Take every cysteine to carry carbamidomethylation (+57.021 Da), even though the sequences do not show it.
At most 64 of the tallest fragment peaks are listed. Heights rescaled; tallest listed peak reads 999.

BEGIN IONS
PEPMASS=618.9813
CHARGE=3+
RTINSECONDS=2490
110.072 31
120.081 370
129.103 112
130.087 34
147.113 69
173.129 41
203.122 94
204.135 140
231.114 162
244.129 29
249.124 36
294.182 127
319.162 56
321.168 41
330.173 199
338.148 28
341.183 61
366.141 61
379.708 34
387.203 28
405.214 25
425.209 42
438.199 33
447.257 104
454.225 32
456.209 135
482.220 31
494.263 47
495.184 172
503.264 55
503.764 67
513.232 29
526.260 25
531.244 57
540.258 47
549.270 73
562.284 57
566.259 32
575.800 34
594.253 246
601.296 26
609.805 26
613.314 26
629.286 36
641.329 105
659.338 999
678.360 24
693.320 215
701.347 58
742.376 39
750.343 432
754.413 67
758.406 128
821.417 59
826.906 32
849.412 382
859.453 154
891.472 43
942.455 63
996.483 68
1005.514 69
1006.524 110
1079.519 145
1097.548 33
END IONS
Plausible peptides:
- [Acetyl]-EGHEVVGVFTVPDKDGK | 99%
PTMs: acetylation on the N-terminus
Elemental formula: C82H127N21O28
Calculated mass: 1853.9159 Da
Precursor error: +3.3 ppm
Bonds covered: 14 of 16
Neutral mass: 1853.922 Da
Order not shown by the fragments: E1-H3
Peak annotations:
- imm H, 110.072
- imm F, 120.081
- y1-H2O, 129.103
- y1-NH3, 130.087
- y1, 147.113
- y2, 204.135
- internal FT-H2O, 231.114
- internal DK, 244.129
- internal FT, 249.124
- y3, 319.162
- y6-H2O++, 321.168
- y6++, 330.173
- a3, 338.148
- internal PDK, 341.183
- b3, 366.141
- y7++, 379.708
- internal GVFT, 405.214
- b8++, 425.209
- y4, 447.257
- internal PDKD, 456.209
- b4, 495.184
- y9++, 503.764
- internal PDKDG, 513.232
- b10-H2O++, 540.258
- b10++, 549.270
- y5, 562.284
- a5, 566.259
- b5, 594.253
- y6-H2O, 641.329
- y6, 659.338
- b6, 693.320
- b7, 750.343
- y7, 758.406
- a8, 821.417
- b8, 849.412
- y8, 859.453
- b9, 996.483
- y9, 1006.524
- b10-H2O, 1079.519

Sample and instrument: The sample was sourced from Homo sapiens. The digest was prepared with trypsin. Fragmentation: HCD.